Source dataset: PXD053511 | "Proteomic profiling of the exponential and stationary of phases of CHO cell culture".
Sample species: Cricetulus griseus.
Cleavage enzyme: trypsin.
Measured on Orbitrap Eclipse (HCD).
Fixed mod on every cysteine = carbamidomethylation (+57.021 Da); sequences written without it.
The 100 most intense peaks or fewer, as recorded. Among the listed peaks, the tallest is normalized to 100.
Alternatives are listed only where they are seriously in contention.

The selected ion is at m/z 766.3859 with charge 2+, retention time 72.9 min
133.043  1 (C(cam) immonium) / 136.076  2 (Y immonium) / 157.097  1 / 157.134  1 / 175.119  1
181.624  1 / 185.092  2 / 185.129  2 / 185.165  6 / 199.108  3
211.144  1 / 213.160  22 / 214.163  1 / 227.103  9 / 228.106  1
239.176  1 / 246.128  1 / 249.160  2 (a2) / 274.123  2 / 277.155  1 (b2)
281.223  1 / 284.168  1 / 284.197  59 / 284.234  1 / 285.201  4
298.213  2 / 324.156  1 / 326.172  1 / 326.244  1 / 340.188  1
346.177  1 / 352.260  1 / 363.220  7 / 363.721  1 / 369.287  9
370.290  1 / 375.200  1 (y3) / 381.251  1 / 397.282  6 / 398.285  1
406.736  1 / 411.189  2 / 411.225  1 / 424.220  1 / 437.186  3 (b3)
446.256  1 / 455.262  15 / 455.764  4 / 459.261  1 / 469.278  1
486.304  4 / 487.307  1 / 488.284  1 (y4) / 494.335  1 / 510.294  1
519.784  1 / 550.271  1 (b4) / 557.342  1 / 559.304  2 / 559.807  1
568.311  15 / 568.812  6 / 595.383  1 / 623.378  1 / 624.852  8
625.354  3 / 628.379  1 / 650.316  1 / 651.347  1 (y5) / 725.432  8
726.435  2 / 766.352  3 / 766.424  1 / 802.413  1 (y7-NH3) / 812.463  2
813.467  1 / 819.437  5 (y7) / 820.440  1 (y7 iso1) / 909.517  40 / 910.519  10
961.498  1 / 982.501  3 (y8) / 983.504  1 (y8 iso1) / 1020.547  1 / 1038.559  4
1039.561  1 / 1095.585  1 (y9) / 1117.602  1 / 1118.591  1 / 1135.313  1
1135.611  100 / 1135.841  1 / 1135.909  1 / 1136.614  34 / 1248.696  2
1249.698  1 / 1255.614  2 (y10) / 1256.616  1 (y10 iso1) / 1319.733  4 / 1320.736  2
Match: YICIYPAYLNNK
Probability correct: 90%
Molecular formula: C72H106N16O19S; Calculated mass: 1530.7541 Da; Precursor error: +2.1 ppm; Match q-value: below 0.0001; From protein: Signal recognition particle 19 kDa protein (Srp19, A0A3L7I977); Organism: Cricetulus griseus
Probable second peptide in the scan: VLALPEPSPAAPTLR, charge 2, m/z 766.45; its peaks: y1 175.119, b2 213.160, b3 284.197, b4 397.282, y4 486.304, b5 494.335, y5 557.342, b6 623.378, y6 628.379, y7 725.432, y8 812.463, y9 909.517, y10 1038.559, y11 1135.611, y12 1248.696, y13 1319.733